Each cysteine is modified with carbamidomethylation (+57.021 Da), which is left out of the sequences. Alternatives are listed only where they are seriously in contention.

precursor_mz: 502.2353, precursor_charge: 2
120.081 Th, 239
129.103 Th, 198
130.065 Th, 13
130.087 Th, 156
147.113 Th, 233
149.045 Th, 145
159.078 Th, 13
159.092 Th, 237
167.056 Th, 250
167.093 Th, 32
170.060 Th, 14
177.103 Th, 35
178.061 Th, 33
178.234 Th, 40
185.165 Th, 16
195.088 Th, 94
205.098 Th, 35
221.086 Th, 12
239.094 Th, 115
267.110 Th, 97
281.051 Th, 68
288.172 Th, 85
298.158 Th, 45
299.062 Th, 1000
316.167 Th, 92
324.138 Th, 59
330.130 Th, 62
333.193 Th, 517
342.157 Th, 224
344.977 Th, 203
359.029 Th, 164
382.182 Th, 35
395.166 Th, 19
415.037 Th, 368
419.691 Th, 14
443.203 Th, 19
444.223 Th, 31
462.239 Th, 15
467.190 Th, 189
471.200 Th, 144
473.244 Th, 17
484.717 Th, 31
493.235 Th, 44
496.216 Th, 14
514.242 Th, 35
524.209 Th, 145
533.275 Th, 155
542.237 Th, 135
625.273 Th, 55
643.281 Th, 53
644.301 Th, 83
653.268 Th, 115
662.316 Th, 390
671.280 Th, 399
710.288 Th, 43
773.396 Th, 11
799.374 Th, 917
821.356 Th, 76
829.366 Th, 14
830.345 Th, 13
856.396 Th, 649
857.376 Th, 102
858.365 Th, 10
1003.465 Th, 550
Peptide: FGHEAEWK
Estimated confidence: 99%
Alternatives: none
Chemical formula: C47H62N12O13; Theoretical neutral mass: 1002.4559 Da; Mass error: +0.1 ppm; Matched intensity: 66%; Cleavages seen: 7 of 7; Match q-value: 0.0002; Order not shown by the fragments: none
Fragment matches: 147.113 = y1 | 333.193 = y2 | 462.239 = y3 | 533.275 = y4 | 662.316 = y5 | 799.374 = y6 | 856.396 = y7 | 205.098 = b2 | 342.157 = b3 | 471.200 = b4 | 542.237 = b5 | 671.280 = b6 | 129.103 = y1-H2O | 130.087 = y1-NH3 | 316.167 = y2-NH3 | 444.223 = y3-H2O | 644.301 = y5-H2O | 653.268 = b6-H2O | 177.103 = a2 | 443.203 = a4 | 514.242 = a5 | 643.281 = a6 | 493.235 = precursor-H2O++ | 1003.465 = precursor | 167.093 = int. GH-CO | 195.088 = int. GH | 267.110 = int. HE | 330.130 = int. EAE | 395.166 = int. GHEA | 467.190 = int. HEAE | 120.081 = imm(F) | 159.092 = imm(W)

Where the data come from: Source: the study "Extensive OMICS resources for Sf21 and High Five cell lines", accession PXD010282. The study's record names Spodoptera frugiperda and Trichoplusia ni. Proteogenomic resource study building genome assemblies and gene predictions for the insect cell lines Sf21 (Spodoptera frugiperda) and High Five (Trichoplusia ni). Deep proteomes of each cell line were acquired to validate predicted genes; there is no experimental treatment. Recorded for this sample: strain: High Five; material: cells; extract: tryptic peptides, high pH reversed-phase prefractionated; method: MaxQuant Andromeda peak list, HCD FTMS. The peptides result from digestion with trypsin. Note that fragments of known charge are reported as if singly charged.